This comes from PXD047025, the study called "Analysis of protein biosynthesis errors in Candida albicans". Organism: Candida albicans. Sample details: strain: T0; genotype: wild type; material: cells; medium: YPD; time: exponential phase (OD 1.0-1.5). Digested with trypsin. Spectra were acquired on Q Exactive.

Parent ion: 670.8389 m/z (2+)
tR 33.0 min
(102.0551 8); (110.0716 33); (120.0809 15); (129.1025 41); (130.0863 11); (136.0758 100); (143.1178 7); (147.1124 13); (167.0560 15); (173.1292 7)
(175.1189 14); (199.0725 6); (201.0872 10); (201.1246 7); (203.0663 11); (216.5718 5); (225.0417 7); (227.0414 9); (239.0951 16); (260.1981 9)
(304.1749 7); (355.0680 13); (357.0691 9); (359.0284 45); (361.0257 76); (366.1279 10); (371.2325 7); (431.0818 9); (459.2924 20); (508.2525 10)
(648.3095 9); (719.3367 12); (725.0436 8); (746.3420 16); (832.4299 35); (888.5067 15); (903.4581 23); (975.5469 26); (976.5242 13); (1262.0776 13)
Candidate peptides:
1. SDYSTQTVAQLK: confident
Calculated mass: 1339.6620 Da | Precursor error: +1.0 ppm | Share of listed intensity explained: 37% | Bonds covered: 6 of 11 | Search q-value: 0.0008 | Organism: Candida albicans | Order not shown by the fragments: S1-D2, T5-V8, A9-Q10
Ions assigned:
136.0758 Y immonium
129.1025 y1-H2O
975.5469 y9
459.2924 y4
888.5067 y8
147.1124 y1
203.0663 b2
130.0863 y1-NH3
366.1279 b3
260.1981 y2
371.2325 y3-NH3